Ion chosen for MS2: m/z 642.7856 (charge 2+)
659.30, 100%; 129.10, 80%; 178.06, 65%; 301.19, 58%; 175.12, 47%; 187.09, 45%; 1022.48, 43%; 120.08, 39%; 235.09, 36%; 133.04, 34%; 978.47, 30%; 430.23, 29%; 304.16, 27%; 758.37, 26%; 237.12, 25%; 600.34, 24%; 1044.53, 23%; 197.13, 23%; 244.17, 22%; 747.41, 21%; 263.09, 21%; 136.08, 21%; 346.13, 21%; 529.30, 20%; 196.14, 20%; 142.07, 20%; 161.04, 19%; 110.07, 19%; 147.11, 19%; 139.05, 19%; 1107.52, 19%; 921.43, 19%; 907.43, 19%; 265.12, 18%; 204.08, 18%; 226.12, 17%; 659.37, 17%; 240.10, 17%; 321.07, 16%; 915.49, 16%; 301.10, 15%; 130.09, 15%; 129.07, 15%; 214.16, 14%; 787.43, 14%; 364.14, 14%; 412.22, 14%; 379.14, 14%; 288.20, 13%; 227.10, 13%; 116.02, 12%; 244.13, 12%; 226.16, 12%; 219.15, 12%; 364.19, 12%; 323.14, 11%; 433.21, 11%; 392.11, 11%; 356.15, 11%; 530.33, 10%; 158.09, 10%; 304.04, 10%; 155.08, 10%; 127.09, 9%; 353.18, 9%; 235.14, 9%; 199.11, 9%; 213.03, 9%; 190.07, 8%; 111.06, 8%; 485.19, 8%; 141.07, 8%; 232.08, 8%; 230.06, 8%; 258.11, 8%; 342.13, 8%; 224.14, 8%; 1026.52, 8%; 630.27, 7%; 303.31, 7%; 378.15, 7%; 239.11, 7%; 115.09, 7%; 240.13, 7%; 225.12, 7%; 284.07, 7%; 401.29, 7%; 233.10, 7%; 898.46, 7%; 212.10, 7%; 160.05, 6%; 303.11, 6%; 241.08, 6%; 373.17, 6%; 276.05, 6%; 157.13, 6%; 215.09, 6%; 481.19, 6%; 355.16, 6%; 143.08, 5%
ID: MMTYVPEEER (confidence 99%)
Calculated mass: 1283.5526 Da
Backbone bonds with an ion: 7 of 9
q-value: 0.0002
Precursor neutral mass: 1283.557 Da
Order not fixed by the main ion series: P6-E7
Matched peaks:
  659.30 y5
  175.12 y1
  1022.48 y8
  235.09 a2
  304.16 y2
  758.37 y6
  263.09 b2
  136.08 imm(Y)
  346.13 b3-18
  921.43 y7
  364.14 b3
  364.19 int TYV
  433.21 y3
  356.15 int PEE
  158.09 y1-17
  485.19 int PEEE
Further peaks fit a co-eluting peptide: C(cam)C(cam)AADDKEAC(cam)FAVEGPK [z=3] - y1 147.11, y2 244.17, y3 301.19, b2 321.07, b3 392.11, y4 430.23, y5 529.30, y6 600.34, y7 747.41, y8 907.43, y9 978.47, y10 1107.52

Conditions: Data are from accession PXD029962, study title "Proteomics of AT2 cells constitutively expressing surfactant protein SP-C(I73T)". Sampled organism(s): Mus musculus. Sample conditions: strain: C57BL/6J; material: isolated lung alveolar type 2 cells; genotype: Sftpc I73T knock-in (I73T/CreERT). The proteins were cleaved with trypsin. Acquisition: HCD on Q Exactive HF.